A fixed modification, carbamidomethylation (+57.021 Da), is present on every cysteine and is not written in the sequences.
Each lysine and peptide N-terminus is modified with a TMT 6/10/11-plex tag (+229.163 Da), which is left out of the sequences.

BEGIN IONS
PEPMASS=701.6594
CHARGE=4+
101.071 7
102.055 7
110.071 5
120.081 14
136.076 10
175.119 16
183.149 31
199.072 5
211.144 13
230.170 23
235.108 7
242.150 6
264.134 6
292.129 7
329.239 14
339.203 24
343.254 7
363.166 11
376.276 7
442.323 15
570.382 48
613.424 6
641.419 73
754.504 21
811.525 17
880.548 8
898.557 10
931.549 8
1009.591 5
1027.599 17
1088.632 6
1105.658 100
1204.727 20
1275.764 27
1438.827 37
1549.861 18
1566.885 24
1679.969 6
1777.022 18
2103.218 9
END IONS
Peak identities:
  175.119 y1+
  1105.658 y7+
  1204.727 y8+
  1275.764 y9+
  1438.827 y10+
  1566.885 y11+
  1679.969 y12+
  1777.022 y13+
  329.239 b1+
  442.323 b2+
  570.382 b3+
  641.419 b4+
  754.504 b5+
  811.525 b6+
  898.557 b7+
  1027.599 b8+
  1088.632 y7-NH3+
  1549.861 y11-NH3+
  880.548 b7-H2O+
  1009.591 b8-H2O+
  613.424 a4+
  183.149 internal PI-CO
  211.144 internal PI
  235.108 internal YA
  242.150 internal LQ
  264.134 internal QY-CO
  292.129 internal QY
  339.203 internal PIQ
  363.166 internal QYA
  931.549 internal PVVKYD
  101.071 immonium Q
  102.055 immonium E
  136.076 immonium Y
  230.170 tag ion
Peptide call: VLQALGSEPIQYAVPVVKYDR
How sure: 99%
Mods: only the fixed ones; Precursor mass error: +1.3 ppm; Intensity explained: 93%; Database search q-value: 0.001; Source protein: Unconventional myosin-Ic (MYO1C, O00159)

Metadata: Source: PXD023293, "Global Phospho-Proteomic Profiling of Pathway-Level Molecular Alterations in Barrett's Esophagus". Species: Homo sapiens. The sample: material: esophageal biopsy; multiplexed: Barrett's esophagus, paired adjacent normal and non-Barrett's control biopsies. Protein digestion was performed with trypsin. Data were collected on Q Exactive HF-X. The software merged each recognised isotope cluster into one peak at charge 1.